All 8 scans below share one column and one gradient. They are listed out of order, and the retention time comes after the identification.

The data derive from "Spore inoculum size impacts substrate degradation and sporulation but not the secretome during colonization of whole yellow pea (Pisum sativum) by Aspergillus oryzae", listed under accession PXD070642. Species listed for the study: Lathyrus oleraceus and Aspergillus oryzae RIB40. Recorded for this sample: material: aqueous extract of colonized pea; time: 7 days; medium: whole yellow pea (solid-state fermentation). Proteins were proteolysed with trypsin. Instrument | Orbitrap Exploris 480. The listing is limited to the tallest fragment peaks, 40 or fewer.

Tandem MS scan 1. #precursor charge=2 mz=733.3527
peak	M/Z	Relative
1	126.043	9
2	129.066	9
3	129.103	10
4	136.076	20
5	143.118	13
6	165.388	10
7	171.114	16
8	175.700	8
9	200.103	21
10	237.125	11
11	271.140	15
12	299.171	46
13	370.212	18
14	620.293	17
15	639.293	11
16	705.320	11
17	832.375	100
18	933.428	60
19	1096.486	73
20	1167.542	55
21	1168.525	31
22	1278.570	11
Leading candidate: VAQAYTPDC[+57.0215]VWR
Posterior probability: 90%
Ions assigned: immonium Y 136.076, a2 143.118, b2 171.114, int(AQ) 200.103, int(AQA) 271.140, b3 299.171, b4 370.212, y4 620.293, y10-H2O^2+ 639.293, y6 832.375, y7 933.428, y8 1096.486, y9 1167.542, y10-NH3 1278.570
RT (min): 48.3

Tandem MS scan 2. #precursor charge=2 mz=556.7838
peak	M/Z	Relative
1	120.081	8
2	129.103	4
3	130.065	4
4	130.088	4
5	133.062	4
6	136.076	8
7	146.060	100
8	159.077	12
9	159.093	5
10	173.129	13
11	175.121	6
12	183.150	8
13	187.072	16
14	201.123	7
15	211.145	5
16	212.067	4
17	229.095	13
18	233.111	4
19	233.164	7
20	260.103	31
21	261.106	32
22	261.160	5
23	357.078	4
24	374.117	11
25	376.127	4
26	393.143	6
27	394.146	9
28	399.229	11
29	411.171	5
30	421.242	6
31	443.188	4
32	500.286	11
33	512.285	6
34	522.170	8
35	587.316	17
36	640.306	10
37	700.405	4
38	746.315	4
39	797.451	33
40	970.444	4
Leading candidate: DAEPLSPIDR
Posterior probability: 99%
Ions assigned: a2 159.077, y1 175.121, b2 187.072, y7^2+ 399.229, y4 500.286, y5 587.316, y6 700.405, y7 797.451
RT (min): 40.1

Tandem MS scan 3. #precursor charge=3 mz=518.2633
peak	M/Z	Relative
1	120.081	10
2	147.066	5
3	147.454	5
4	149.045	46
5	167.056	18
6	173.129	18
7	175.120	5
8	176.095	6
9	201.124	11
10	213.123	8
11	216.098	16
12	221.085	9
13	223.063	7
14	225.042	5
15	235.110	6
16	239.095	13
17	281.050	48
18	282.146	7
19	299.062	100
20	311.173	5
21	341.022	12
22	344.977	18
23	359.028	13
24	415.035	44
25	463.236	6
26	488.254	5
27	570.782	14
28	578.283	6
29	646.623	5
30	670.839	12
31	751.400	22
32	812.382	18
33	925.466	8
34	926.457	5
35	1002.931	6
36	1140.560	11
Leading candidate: [+42.0106]-AVSISQISFEHHR
Posterior probability: 90%
Ions assigned: immonium F 120.081, y1 175.120, b2 213.123, b3-H2O 282.146, y7^2+ 463.236, y9^2+ 570.782, y4 578.283, y11^2+ 670.839, y6 812.382, y7 925.466, y9 1140.560
RT (min): 53.3

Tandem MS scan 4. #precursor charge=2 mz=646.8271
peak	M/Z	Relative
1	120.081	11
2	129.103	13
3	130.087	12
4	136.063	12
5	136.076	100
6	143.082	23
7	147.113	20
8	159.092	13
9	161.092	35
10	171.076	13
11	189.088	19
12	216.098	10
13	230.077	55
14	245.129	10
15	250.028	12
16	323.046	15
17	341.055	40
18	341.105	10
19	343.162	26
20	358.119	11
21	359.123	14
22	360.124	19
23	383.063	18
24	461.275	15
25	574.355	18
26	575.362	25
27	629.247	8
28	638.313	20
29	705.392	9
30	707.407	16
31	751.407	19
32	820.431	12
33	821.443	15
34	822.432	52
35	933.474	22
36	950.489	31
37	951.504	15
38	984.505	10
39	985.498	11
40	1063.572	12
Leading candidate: NDIQALYDAAAK
Posterior probability: 99%
Ions assigned: y1-H2O 129.103, y1-NH3 130.087, immonium Y 136.076, int(AA) 143.082, y1 147.113, b2 230.077, b3 343.162, y6 638.313, y7 751.407, y8 822.432, y9-NH3 933.474, y9 950.489, y10 1063.572
RT (min): 54.1

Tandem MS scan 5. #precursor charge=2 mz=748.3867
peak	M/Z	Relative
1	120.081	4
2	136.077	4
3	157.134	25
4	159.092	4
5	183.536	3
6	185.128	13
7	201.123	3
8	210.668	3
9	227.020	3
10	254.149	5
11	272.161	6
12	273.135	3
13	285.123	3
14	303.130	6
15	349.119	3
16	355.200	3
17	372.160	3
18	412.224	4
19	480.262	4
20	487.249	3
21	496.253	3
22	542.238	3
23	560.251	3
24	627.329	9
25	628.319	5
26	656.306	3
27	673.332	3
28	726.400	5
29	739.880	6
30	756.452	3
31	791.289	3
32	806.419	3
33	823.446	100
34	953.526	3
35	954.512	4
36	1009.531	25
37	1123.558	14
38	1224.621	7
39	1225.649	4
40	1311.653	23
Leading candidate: AISTNWPVFAFSR
Posterior probability: 99%
Ions assigned: immonium F 120.081, a2 157.134, immonium W 159.092, b2 185.128, int(IS) 201.123, b3-H2O 254.149, b3 272.161, int(STN) 303.130, b4-H2O 355.200, y7^2+ 412.224, y4 480.262, b5 487.249, y8-H2O^2+ 496.253, y5 627.329, b6-NH3 656.306, b6 673.332, y6 726.400, parent-NH3^2+ 739.880, y7-NH3 806.419, y7 823.446, y8 1009.531, y9 1123.558, y10 1224.621, y11 1311.653
RT (min): 78.6

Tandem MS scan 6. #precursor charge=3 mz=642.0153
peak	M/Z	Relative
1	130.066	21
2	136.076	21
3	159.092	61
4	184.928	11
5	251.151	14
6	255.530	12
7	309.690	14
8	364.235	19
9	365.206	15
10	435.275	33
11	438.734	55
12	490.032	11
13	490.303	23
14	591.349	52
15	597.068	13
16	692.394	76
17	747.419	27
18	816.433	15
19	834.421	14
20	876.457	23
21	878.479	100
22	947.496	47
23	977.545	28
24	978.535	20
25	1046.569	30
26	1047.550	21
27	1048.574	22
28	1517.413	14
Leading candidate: IHLAPSQEAVWTTTLTR
Posterior probability: 99%
Ions assigned: immonium W 159.092, b2 251.151, b3 364.235, b7-H2O^2+ 365.206, b4 435.275, b8^2+ 438.734, y4 490.303, y5 591.349, y6 692.394, b7 747.419, b15-NH3^2+ 816.433, b8 876.457, y7 878.479, b9 947.496, y8 977.545, b10 1046.569, y9 1048.574
RT (min): 59.0

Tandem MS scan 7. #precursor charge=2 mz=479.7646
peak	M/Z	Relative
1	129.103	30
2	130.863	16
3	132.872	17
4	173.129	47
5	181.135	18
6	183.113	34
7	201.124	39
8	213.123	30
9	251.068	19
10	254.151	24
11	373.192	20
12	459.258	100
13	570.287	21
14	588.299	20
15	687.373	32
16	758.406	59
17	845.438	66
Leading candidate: LSAVEPGSAK
Posterior probability: 99%
Ions assigned: y1-H2O 129.103, a2 173.129, b2-H2O 183.113, b2 201.124, b3-H2O 254.151, y5 459.258, y6-H2O 570.287, y6 588.299, y7 687.373, y8 758.406, y9 845.438
RT (min): 22.4

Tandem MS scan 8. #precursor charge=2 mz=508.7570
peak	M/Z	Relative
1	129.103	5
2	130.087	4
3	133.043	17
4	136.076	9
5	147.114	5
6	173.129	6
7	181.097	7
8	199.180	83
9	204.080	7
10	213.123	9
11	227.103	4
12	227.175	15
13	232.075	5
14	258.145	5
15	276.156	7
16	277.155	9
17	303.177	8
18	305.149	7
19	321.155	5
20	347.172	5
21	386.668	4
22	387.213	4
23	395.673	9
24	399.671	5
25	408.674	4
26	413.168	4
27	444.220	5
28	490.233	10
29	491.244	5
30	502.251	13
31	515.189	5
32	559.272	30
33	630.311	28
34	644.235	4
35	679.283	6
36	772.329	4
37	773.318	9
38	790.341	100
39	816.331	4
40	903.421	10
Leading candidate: LIC[+57.0215]AGPEEK
Posterior probability: 99%
Ions assigned: y1-H2O 129.103, y1-NH3 130.087, immonium C(cam) 133.043, y1 147.114, a2 199.180, int(C[+57.0215]A-CO) 204.080, int(PE) 227.103, b2 227.175, int(C[+57.0215]A) 232.075, y2-H2O 258.145, y2 276.156, y7-H2O^2+ 386.668, y7^2+ 395.673, int(GPEE) 413.168, y4 502.251, y5 559.272, y6 630.311, y7-H2O 772.329, y7-NH3 773.318, y7 790.341, y8 903.421
RT (min): 25.8